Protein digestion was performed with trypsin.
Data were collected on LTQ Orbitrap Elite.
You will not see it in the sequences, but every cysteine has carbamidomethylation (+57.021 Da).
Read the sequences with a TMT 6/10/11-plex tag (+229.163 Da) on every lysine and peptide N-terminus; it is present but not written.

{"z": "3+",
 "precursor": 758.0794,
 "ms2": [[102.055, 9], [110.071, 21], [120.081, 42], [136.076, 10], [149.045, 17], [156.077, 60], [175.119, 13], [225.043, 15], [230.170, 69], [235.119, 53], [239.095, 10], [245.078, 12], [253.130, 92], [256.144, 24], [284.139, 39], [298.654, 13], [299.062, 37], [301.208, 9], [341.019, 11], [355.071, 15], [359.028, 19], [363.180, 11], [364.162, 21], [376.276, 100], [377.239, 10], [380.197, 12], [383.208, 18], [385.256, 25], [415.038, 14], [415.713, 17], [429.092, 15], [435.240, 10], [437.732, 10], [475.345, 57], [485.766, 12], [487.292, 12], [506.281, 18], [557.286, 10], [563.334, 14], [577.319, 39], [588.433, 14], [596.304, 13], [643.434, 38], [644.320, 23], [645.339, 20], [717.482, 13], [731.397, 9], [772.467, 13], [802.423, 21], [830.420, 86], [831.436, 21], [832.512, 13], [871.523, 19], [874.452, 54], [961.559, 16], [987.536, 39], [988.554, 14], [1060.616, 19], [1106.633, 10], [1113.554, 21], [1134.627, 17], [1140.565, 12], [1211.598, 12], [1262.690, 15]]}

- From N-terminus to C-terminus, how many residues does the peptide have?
  Residue count: 17.

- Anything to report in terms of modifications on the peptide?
  Negative.

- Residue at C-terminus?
  Lysine, written K.

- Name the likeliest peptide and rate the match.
  1. AGTGENAPWVVEDELVK: near certain

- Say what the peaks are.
  376.276: y1+
830.420: b7+
230.170: intact tag
475.345: y2+
802.423: a7+
1113.554: b9+
645.339: b5+
1060.616: y7+
383.208: PWV internal
961.559: y6+
588.433: y3+
717.482: y4+
832.512: y5+
301.208: b1+
102.055: imm E

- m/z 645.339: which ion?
  That's b5+ at m/z 645.339, in other words the first 5 residues (AGTGE), charge 1+.